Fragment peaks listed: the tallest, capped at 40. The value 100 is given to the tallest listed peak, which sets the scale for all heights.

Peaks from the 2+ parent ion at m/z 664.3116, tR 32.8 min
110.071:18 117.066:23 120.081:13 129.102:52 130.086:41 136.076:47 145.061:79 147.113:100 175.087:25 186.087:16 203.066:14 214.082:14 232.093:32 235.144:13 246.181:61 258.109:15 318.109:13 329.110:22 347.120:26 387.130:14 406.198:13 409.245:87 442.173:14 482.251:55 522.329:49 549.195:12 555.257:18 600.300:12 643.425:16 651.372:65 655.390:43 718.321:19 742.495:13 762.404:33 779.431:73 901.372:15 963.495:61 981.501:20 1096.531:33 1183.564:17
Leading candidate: SGSDW(ox)QEIYVK
Probability correct: 0.90
Mods: oxidation on W5; Formula: C59H86N14O21; Backbone bonds with an ion: 9 of 10; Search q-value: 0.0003; Neutral mass: 1326.609 Da; Residues whose order the peaks leave open: S1-G2
Fragment annotation: 147.11 y_1, 409.25 y_3, 145.06 b_2, 779.43 y_6, 651.37 y_5, 963.50 y_7-H2O, 246.18 y_2, 482.25 y_7-H2O^2+, 129.10 y_1-H2O, 522.33 y_4, 136.08 imm Y, 130.09 y_1-NH3, 762.40 y_6-NH3, 1096.53 y_8, 232.09 b_3, 347.12 b_4, 117.07 a_2, 329.11 b_4-H2O, 981.50 y_7, 1183.56 y_9, 901.37 b_8-H2O, 258.11 int QE, 203.07 int SD, 214.08 b_3-H2O, 318.11 int DW(ox), 406.20 int EIY, 549.20 b_5

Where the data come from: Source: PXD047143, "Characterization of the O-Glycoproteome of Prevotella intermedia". Derived from Prevotella intermedia ATCC 25611 = DSM 20706. Recorded for this sample: strain: ATCC 25611. Digestion: trypsin. Data acquired on Orbitrap Fusion Lumos.